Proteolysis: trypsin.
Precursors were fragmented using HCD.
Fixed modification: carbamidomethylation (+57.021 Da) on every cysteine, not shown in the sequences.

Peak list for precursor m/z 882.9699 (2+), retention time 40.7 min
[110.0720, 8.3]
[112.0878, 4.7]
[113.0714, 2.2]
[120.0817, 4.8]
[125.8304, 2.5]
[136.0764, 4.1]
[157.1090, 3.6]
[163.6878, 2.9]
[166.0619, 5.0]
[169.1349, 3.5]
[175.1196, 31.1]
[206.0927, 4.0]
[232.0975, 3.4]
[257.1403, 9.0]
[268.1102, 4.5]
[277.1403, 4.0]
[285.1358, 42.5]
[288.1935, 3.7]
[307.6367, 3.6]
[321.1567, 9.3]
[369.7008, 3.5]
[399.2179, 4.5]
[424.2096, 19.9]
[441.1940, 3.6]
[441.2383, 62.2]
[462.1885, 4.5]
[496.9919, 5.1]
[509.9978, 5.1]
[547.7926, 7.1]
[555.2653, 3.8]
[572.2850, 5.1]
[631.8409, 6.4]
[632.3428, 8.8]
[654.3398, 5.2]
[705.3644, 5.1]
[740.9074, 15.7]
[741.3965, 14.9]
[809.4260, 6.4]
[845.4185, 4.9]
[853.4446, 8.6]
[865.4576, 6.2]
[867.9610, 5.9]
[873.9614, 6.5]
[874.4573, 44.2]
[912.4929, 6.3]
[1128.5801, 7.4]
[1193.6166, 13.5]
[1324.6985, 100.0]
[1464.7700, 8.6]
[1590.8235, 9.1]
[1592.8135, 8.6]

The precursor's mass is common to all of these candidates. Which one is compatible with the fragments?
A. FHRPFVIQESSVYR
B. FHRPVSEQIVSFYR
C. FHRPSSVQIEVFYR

B

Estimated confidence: very strong, 99%
Fragment assignments:
- 175.1196: y1
- 572.2850: y4
- 912.4929: y7
- 1128.5801: y9
- 1324.6985: y11
- 740.9074: y12++
- 809.4260: y13++
- 285.1358: b2
- 441.2383: b3
- 853.4446: b7
- 547.7926: b9++
- 1590.8235: b13
- 157.1090: y1-H2O
- 321.1567: y2-NH3
- 555.2653: y4-NH3
- 654.3398: y11-NH3++
- 424.2096: b3-NH3
- 631.8409: b11-H2O++
- 632.3428: b11-NH3++
- 705.3644: b12-H2O++
- 257.1403: a2
- 873.9614: precursor-H2O++
- 874.4573: precursor-NH3++
- 110.0720: imm(H)
- 112.0878: imm(R-NH3)
- 120.0817: imm(F)
- 136.0764: imm(Y)